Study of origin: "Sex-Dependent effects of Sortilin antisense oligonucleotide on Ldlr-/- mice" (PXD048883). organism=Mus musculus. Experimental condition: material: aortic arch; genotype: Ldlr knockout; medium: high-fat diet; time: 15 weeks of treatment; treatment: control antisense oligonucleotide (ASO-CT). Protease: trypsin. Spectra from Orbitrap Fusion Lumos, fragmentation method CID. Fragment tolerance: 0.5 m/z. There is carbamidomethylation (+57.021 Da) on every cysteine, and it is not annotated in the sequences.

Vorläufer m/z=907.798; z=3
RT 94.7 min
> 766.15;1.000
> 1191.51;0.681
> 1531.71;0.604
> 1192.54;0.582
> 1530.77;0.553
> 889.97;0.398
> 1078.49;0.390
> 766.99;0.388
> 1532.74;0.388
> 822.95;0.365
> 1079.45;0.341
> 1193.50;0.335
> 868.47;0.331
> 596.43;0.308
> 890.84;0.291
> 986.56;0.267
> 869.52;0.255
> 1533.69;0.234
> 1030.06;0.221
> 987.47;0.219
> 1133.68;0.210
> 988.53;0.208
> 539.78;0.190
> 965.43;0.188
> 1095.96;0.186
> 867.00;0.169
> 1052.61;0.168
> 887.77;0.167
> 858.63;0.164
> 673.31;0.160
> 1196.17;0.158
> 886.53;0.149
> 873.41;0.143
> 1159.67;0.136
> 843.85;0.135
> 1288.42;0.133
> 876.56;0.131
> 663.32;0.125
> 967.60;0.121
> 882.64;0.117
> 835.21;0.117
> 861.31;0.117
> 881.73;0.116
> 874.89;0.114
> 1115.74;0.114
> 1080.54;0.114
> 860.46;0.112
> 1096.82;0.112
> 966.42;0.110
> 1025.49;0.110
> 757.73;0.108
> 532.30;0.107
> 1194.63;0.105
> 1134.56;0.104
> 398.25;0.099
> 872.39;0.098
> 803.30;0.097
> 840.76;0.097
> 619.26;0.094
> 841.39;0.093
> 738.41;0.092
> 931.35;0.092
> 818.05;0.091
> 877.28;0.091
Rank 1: HEPVGVCGQ[Deamidated]IIPWNFPLLMQAWK
Est. probability: 95%
Formula: C128H189N31O31S2
Theoretical neutral mass: 2720.3607 Da
Cleavages seen: 10 of 22
From protein: Aldehyde dehydrogenase, mitochondrial (Aldh2, P47738)
Taxon: Mus musculus
Measured neutral mass: 2720.372 Da
Stretches of unproven order: H1-V6, C7-Q9, P12-N14, P16-L18, A21-W22
Peaks accounted for: y12(2+) 766.15, b11 1191.51, y12 M+1 1531.71, b11 M+1 1192.54, y12 1530.77, b10 1078.49, b15(2+) 868.47, b11(2+) 596.43, y8 986.56, b18(2+) 1030.06, y9 1133.68, b10(2+) 539.78, b9 965.43, b20(2+) 1159.67, b22(2+) 1288.42, y5 663.32, b9 M+1 966.42, y4 532.30, y9 M+1 1134.56, b6 619.26